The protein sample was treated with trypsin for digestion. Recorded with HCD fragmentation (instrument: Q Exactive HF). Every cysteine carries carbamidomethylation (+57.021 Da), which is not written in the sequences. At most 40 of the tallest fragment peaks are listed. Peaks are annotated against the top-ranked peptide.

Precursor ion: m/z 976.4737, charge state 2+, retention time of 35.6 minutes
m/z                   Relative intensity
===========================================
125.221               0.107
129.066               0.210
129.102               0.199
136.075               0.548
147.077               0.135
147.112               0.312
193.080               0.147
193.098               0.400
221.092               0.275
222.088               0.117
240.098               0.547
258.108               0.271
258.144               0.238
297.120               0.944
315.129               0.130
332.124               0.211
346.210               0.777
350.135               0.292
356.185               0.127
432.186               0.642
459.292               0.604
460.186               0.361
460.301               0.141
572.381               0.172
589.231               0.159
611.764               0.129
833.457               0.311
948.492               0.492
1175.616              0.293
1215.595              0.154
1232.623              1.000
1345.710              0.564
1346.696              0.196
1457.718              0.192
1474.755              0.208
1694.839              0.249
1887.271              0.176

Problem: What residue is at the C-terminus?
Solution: Lysine, i.e. K.

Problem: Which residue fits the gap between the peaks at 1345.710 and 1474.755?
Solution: The difference is 129.045, which corresponds to glutamate (E), residue mass 129.043.

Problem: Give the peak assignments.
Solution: 147.112 (y1 +K), 346.210 (y3 +AQ), 459.292 (y4 +I), 572.381 (y5 +I), 833.457 (y7 +CT), 948.492 (y8 +D), 1175.616 (y10 +NL), 1232.623 (y11 +G), 1345.710 (y12 +L), 1474.755 (y13 +E), 1694.839 (y15 +GY), 258.108 (b2 +EQ), 315.129 (b3 +G), 129.102 (y1-H2O), 258.144 (y2-NH3), 1215.595 (y11-NH3), 1457.718 (y13-NH3), 240.098 (b2-H2O), 297.120 (b3-H2O), 460.186 (b4-H2O), 589.231 (b5-H2O), 193.098 (internal-GY-CO), 221.092 (internal-GY), 332.124 (internal-GYE-H2O), 350.135 (internal-GYE), 136.075 (immonium Y)

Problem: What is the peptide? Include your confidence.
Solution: EQGYELGNLDCTIIAQK [0.99]

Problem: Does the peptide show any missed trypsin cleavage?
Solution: No missed cleavages.

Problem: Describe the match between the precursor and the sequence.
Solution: Computed m/z 976.4751, giving -1.5 ppm error.

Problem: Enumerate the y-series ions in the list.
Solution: y1, y3, y4, y5, y7, y8, y10, y11, y12, y13 and y15.